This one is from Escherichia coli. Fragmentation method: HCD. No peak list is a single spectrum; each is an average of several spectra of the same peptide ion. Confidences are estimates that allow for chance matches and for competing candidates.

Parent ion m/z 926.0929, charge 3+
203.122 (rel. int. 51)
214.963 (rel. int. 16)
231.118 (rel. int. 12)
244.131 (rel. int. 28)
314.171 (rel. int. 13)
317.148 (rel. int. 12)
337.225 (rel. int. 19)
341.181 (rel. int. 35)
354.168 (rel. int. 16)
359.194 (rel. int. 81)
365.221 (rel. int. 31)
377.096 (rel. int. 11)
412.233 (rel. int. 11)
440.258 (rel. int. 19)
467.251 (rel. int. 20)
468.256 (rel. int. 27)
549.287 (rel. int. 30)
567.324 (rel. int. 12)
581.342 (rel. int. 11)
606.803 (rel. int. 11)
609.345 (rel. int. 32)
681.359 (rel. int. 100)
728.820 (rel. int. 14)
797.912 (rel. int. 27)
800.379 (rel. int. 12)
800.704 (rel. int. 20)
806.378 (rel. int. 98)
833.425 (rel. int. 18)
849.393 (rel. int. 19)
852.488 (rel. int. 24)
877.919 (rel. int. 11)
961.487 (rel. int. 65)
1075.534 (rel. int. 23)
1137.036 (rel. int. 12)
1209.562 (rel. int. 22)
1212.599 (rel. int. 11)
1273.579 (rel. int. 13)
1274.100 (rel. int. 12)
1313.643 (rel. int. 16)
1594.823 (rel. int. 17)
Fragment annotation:
412.233  y3
549.287  y4
961.487  y8
1075.534  y9
1212.599  y10
606.803  y10++
1313.643  y11
1594.823  y14
797.912  y14++
833.425  y15++
1273.579  y20++
849.393  y20+++
231.118  b2
203.122  a2
1274.100  y20++ 13C
Top candidate: MVPC[Glutathione]DFIAPAITHNPLSDHHQK 0.90
Modifications: glutathionylation on C4
Elemental formula: C119H182N34O37S3
Cleavages seen: 9 of 21
Source protein: Glucose-6-phosphate isomerase (pgi, P0A6T1)